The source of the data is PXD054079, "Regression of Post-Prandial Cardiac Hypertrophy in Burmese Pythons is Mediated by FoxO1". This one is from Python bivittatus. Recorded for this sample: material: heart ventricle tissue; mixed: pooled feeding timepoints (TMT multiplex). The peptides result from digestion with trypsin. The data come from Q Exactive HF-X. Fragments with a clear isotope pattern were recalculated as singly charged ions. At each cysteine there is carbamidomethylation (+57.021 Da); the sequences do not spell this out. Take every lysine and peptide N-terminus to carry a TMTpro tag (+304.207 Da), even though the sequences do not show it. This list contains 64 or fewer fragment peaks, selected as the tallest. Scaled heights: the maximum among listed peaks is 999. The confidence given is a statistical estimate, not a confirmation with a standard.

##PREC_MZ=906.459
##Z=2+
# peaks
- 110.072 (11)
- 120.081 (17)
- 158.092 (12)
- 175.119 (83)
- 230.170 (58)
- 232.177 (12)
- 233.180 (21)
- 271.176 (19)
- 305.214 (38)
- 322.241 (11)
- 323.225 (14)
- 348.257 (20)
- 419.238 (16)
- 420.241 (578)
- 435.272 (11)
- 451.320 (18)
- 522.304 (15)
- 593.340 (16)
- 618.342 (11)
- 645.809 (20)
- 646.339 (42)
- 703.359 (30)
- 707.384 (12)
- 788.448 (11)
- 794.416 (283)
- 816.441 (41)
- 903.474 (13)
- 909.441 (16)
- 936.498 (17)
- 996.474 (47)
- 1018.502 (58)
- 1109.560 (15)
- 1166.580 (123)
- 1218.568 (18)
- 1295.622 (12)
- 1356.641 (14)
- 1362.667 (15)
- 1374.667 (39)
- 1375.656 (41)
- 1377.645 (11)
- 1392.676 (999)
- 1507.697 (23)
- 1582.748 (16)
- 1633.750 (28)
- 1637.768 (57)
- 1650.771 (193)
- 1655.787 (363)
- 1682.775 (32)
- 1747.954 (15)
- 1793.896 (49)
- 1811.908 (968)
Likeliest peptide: DPEGLSDSNASFLR
Est. probability: 99%
Alternatives: none in contention
Modifications: only the fixed ones
Chemical formula: C71[13C]7H123N19[15N]2O28
Monoisotopic mass: 1810.9022 Da
Matched intensity: 78%
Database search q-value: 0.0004
Organism: Python bivittatus
Observed mass: 1810.903 Da
Marked peaks:
175.119,y1
435.272,y3
522.304,y4
593.340,y5
707.384,y6
794.416,y7
909.441,y8
996.474,y9
1109.560,y10
1166.580,y11
1295.622,y12
1392.676,y13
420.241,b1
646.339,b3
703.359,b4
816.441,b5
903.474,b6
1018.502,b7
1377.645,b11
158.092,y1-NH3
271.176,y2-NH3
1374.667,y13-H2O
1375.656,y13-NH3
1507.697,b12-NH3
618.342,a3
788.448,a5
1811.908,parent
120.081,imm(F)
305.214,cleaved tag